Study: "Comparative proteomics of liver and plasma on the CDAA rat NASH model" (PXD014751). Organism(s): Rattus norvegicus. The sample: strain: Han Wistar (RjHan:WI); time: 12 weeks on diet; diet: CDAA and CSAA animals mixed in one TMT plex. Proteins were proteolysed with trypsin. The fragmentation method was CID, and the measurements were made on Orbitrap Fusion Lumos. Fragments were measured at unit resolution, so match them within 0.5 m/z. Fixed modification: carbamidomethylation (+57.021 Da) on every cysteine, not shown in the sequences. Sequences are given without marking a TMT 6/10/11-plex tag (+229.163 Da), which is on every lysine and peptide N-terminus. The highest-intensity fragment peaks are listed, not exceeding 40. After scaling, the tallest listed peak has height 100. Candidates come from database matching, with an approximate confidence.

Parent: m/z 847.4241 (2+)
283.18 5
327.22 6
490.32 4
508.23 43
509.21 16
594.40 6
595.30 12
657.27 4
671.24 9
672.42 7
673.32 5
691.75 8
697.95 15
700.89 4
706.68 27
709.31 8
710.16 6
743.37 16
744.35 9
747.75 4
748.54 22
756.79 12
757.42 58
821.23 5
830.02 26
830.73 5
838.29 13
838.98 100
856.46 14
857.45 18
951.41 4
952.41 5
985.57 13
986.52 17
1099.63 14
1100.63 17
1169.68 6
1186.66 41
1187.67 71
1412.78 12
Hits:
  VDVEALENSPGATY, 0.99
Theoretical neutral mass: 1692.8409 Da
Precursor mass error: -4.3 ppm
Cleavages seen: 7 of 13
Measured neutral mass: 1692.834 Da
Explained peaks: 283.18 [y2] | 490.32 [y5-H2O] | 508.23 [y5] | 509.21 [y5 isotope] | 595.30 [y6] | 672.42 [b4] | 709.31 [y7] | 743.37 [b5] | 744.35 [b5 isotope] | 821.23 [y8-NH3] | 856.46 [b6] | 951.41 [y9] | 985.57 [b7] | 1099.63 [b8] | 1169.68 [b9-NH3] | 1186.66 [b9]